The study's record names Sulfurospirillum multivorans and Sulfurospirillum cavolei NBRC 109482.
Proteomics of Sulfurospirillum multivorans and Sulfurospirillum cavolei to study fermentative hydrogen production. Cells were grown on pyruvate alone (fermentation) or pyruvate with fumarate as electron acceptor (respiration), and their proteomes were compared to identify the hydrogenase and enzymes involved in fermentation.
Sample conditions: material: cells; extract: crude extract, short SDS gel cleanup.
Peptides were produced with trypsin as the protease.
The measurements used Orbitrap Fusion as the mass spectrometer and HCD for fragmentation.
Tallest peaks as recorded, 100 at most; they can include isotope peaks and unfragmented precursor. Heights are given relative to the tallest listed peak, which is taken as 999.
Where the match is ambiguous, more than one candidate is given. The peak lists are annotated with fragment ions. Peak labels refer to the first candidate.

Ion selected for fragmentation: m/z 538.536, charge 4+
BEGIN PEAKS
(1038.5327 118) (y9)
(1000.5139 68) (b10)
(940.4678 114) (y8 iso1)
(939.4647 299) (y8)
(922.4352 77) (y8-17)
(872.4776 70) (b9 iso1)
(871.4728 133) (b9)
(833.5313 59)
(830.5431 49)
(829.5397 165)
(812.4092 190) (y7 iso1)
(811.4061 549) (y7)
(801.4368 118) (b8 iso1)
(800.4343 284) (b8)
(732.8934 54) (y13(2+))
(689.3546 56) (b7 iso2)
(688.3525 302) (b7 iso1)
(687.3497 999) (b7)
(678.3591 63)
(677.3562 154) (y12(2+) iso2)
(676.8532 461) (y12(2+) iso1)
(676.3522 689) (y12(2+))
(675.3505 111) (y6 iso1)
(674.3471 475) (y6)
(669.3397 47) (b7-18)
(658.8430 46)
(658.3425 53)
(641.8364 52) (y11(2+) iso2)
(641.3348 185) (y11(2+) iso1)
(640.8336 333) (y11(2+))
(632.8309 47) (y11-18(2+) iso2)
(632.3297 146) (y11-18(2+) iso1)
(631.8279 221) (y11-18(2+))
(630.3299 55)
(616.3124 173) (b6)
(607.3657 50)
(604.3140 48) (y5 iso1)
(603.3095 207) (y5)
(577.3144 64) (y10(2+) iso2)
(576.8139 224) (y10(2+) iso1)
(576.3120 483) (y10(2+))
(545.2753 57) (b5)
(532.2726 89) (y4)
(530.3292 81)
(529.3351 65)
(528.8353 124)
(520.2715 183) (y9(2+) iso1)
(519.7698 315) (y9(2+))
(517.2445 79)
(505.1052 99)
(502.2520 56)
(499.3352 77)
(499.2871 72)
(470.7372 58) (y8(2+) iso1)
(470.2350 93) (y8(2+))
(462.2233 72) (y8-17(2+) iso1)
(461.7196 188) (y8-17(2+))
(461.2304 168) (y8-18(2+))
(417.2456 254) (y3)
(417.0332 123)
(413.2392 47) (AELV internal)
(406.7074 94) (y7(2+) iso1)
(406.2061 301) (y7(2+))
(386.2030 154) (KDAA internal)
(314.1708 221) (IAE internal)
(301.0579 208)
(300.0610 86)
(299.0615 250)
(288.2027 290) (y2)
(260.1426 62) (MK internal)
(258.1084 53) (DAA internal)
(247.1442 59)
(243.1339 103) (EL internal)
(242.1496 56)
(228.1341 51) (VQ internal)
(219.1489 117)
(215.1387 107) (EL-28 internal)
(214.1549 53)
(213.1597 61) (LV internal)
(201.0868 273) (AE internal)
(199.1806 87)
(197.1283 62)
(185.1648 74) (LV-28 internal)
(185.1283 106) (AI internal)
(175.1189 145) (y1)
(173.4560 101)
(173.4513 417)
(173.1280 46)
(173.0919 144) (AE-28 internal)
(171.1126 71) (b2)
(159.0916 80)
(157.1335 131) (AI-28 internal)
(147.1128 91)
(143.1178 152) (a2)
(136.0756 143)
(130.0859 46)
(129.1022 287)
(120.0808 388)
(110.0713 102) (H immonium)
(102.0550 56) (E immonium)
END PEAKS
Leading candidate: GLMKDAAIAELVQHAADELR (0.99)
Formula: C92H155N27O30S; Calculated monoisotopic mass: 2150.1154 Da; Share of listed intensity explained: 75%; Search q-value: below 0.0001; Stretches of unproven order: G1-L2, M3-D5